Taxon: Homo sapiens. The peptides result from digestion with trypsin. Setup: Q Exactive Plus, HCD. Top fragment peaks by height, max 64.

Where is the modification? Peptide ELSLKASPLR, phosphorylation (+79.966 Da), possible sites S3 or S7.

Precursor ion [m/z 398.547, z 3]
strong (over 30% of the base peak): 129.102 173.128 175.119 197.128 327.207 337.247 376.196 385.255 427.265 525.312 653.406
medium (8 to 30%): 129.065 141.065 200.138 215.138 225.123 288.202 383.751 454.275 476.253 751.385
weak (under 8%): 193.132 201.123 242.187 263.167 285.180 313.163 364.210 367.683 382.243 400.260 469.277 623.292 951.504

The modification is placed on S7, which gives ELSLKAS[Phospho]PLR. The observation of y6^2+ at 376.196, y5 at 623.292 and y6 at 751.385 is consistent with S7 and inconsistent with S3.

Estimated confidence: 99%
Peak assignments: 173.128 = int(LS-CO) | 175.119 = y1 | 193.132 = y3^2+ | 200.138 = int(KA) | 201.123 = int(LS) | 215.138 = a2 | 225.123 = b2-H2O | 242.187 = int(LK) | 288.202 = y2 | 327.207 = y6-H3PO4^2+ | 367.683 = y6-NH3^2+ | 376.196 = y6^2+ | 383.751 = y7-H3PO4^2+ | 385.255 = y3 | 427.265 = y8-H3PO4^2+ | 454.275 = y4-H3PO4 | 476.253 = y8^2+ | 525.312 = y5-H3PO4 | 623.292 = y5 | 653.406 = y6-H3PO4 | 751.385 = y6 | 951.504 = y8